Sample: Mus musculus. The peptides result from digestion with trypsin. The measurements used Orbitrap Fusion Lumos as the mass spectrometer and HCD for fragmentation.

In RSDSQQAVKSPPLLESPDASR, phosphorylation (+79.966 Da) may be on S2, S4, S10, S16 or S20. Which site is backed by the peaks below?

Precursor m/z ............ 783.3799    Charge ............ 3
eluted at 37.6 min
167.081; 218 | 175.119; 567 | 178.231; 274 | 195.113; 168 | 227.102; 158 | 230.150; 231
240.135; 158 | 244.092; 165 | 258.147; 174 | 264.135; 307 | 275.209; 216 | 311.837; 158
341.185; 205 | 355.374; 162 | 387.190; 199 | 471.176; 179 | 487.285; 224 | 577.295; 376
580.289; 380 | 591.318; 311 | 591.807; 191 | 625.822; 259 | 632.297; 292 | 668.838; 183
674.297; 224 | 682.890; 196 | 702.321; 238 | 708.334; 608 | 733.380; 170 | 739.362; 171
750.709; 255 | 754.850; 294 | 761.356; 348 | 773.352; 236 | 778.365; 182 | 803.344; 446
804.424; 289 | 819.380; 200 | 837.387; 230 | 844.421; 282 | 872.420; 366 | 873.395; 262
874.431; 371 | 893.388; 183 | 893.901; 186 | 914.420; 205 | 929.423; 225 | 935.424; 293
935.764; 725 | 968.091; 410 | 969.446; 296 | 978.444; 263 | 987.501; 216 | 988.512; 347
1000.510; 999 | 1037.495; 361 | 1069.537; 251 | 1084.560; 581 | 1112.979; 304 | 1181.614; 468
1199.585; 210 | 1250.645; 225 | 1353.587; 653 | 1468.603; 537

S10 bears the modification, and the peptide is RSDSQQAVKS(ph)PPLLESPDASR. With the modification on S10 there is a fit to b6 at 702.321, b8 at 872.420 and b9 at 1000.510; with it on S4 there is not. Putting the modification on S10 matches y8 at 874.431, y10 at 1084.560 and y11 at 1181.614; putting it on S16 does not. b6 at 702.321, b8 at 872.420 and b9 at 1000.510 will fit S10 but will not fit S2.

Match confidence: 99%
Marked peaks:
  175.119 y1
  264.135 y5-H2O(2+)
  591.318 y11(2+)
  625.822 y12-H3PO4(2+)
  632.297 y6
  702.321 b6
  750.709 precursor-H3PO4(3+)
  761.356 y7
  773.352 b7
  844.421 a8
  872.420 b8
  874.431 y8
  987.501 y9
  1000.510 b9
  1069.537 b10-H3PO4
  1084.560 y10
  1181.614 y11
  1250.645 y12-H3PO4